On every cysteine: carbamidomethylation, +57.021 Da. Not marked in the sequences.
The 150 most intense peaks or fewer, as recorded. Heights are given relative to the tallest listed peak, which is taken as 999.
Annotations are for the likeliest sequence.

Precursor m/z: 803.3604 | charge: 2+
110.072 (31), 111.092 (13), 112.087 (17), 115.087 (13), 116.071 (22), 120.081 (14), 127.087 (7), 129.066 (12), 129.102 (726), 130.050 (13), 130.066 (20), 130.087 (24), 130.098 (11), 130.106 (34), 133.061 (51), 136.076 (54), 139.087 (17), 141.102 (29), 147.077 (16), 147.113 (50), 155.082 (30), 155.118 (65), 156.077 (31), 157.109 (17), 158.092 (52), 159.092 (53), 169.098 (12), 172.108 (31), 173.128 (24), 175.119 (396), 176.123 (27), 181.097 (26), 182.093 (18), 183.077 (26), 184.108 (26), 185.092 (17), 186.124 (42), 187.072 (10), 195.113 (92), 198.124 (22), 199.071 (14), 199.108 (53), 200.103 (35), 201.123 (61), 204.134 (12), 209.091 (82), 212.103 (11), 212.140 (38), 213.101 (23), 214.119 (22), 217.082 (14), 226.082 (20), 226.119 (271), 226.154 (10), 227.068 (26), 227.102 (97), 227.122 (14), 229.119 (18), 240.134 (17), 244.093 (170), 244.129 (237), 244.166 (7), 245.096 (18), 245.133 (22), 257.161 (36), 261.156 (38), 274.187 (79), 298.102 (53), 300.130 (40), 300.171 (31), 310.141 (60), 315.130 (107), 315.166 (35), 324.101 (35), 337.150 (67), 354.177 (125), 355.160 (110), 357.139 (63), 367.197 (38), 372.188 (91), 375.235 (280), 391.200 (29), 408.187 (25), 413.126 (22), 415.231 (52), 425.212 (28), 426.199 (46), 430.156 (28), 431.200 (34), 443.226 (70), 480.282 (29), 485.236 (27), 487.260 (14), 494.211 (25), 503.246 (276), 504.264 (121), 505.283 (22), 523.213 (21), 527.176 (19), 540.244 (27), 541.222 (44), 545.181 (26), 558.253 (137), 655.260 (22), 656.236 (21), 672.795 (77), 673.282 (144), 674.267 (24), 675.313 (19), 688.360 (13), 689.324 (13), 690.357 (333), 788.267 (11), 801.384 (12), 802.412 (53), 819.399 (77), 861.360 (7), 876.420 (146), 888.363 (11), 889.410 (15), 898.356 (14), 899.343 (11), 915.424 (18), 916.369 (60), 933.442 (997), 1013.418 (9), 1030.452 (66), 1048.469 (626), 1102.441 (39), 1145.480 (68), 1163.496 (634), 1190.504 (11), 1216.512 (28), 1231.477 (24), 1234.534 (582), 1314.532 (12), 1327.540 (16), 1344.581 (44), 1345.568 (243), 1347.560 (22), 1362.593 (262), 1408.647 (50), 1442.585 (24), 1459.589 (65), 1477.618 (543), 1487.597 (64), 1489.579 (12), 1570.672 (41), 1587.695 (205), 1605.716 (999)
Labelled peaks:
y1: 175.119
y2: 274.187
y3: 375.235
y5: 690.357
y6: 819.399
y7: 876.420
y8: 933.442
y9: 1048.469
y10: 1163.496
y11: 1234.534
y12: 1362.593
y13: 1477.618
b2: 244.129
b3: 372.188
b4: 443.226
b5: 558.253
b6: 673.282
b9: 916.369
b10: 1102.441
b11: 1231.477
y1-H2O: 157.109
y1-NH3: 158.092
y2-NH3: 257.161
y6-H2O: 801.384
y8-H2O: 915.424
y9-H2O: 1030.452
y10-H2O: 1145.480
y12-H2O: 1344.581
y12-NH3: 1345.568
y12-H2O^2: 672.795
b2-H2O: 226.119
b2-NH3: 227.102
b3-H2O: 354.177
b3-NH3: 355.160
b4-H2O: 425.212
b4-NH3: 426.199
b5-H2O: 540.244
b5-NH3: 541.222
b7-NH3^2: 357.139
b9-H2O: 898.356
b9-NH3: 899.343
b12-H2O: 1314.532
a4: 415.231
prec: 1605.716
int(QA-CO): 172.108
int(TV-CO): 173.128
int(AD): 187.072
int(QA): 200.103
int(TV): 201.123
int(DQ): 244.093
int(DQA): 315.130
int(DQAD): 430.156
immonium R-NH3: 112.087
immonium W: 159.092
y1 M+1: 176.123
int(DQ) M+1: 245.096
b2 M+1: 245.133
Top candidate: KDQADDGGEWETVR (secure)
Modifications: none | Formula: C66H100N20O27 | Cleavages seen: 13 of 13 | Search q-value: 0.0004 | Observed mass: 1604.706 Da | Stretches of unproven order: none

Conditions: Organisms in this study: Spodoptera frugiperda and Trichoplusia ni. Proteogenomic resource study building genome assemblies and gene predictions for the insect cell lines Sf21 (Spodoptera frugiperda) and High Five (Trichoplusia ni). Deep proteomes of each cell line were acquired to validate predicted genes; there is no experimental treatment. Experimental condition: strain: Sf21; material: cells; extract: tryptic peptides, high pH reversed-phase prefractionated; method: MaxQuant Andromeda peak list, HCD FTMS. Enzyme used for proteolysis: trypsin. Peaks come from MaxQuant's processed lists, in which most multiply charged fragments are given as 1+.